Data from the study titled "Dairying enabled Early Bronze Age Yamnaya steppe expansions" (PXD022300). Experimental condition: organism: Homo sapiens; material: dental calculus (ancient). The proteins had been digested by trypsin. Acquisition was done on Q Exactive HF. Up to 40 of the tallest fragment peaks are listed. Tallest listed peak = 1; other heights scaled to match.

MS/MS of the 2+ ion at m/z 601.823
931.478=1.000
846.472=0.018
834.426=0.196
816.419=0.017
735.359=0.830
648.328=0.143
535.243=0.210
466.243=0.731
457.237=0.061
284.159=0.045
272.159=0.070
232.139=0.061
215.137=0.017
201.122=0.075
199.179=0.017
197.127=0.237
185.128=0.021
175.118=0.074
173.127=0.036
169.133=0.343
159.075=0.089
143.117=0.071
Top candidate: TGLPVSLSSEGR
Reliability: 0.99
Other possibilities: n/a
Modified residues: none | Calculated mass: 1201.6303 Da | Bonds covered: 8 of 11 | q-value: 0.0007 | Neutral mass: 1201.631 Da
Marked peaks:
- 159.075: b2
- 169.133: int PV-CO
- 173.127: int SL-CO
- 175.118: y1
- 197.127: int PV
- 201.122: int SL
- 232.139: y2
- 272.159: b3
- 284.159: int PVS
- 457.237: y9-H2O²⁺
- 466.243: y9²⁺
- 535.243: y5
- 648.328: y6
- 735.359: y7
- 816.419: y8-H2O
- 834.426: y8
- 931.478: y9